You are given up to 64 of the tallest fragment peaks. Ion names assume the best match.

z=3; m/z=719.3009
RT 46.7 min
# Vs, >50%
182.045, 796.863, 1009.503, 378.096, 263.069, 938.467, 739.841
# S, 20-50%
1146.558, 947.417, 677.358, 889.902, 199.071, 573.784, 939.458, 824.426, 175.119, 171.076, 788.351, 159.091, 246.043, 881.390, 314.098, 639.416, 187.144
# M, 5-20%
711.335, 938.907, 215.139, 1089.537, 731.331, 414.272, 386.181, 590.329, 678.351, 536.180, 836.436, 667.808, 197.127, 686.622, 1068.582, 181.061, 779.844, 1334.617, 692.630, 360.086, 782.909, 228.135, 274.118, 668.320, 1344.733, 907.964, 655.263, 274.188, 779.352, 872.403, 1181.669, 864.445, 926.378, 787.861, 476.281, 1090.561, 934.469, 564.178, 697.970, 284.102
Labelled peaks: 175.12 = y(1), 476.28 = y(4), 590.33 = y(5), 677.36 = y(6), 824.43 = y(7), 938.47 = y(8), 1009.50 = y(9), 1146.56 = y(10), 573.78 = y(10)++, 1334.62 = y(12), 667.81 = y(12)++, 711.34 = y(13)++, 739.84 = y(14)++, 796.86 = y(15)++, 889.90 = y(16)++, 947.42 = y(17)++, 263.07 = b(2), 378.10 = b(3), 564.18 = b(4), 731.33 = y(14)-NH3++, 787.86 = y(15)-H2O++, 788.35 = y(15)-NH3++, 881.39 = y(16)-NH3++, 938.91 = y(17)-NH3++, 199.07 = b(2)-CH4SO, 314.10 = b(3)-CH4SO, 360.09 = b(3)-H2O, 536.18 = a(4), 697.97 = prec-CH4SO+++, 187.14 = internal TL-CO, 197.13 = internal TL-H2O, 215.14 = internal TL, 159.09 = immonium W
Best hit: DM(+15.99)DWNGSGMHANFSNSTLR (prob. 99%)
PTMs: oxidation on M2
Formula: C88H130N28O32S2
Precursor mass error: -1.8 ppm
Cleavages seen: 14 of 18
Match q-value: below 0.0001

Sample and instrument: Sample species: Maribacter sp. MAR_2009_72. Cleavage enzyme: trypsin. Acquisition: HCD on Q Exactive HF.